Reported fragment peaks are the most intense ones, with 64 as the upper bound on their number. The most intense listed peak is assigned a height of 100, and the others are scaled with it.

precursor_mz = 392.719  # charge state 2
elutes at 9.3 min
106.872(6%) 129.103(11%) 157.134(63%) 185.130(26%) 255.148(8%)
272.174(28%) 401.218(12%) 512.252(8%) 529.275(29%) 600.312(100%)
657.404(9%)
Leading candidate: ALAQEPR (firm, 98%)
PTMs: none
Neutral mass: 783.423 Da
Ions assigned: 157.134 a2, 185.130 b2, 255.148 y2-NH3, 272.174 y2, 401.218 y3, 512.252 y4-NH3, 529.275 y4, 600.312 y5

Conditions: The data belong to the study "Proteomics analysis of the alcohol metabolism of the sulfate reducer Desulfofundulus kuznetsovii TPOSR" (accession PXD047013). In terms of species, the sample is from Desulfofundulus sp. TPOSR. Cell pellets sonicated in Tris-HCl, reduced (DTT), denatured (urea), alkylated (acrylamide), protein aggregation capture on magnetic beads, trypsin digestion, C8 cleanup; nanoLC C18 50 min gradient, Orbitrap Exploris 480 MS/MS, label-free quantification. Sample details: strain: TPOSR (DSM 110707); genome: GCF_011393055.1; material: cells; treatment: lactate (20 mM) as electron donor; time: mid-exponential phase. Protease: trypsin. These are HCD spectra acquired on Orbitrap Exploris 480.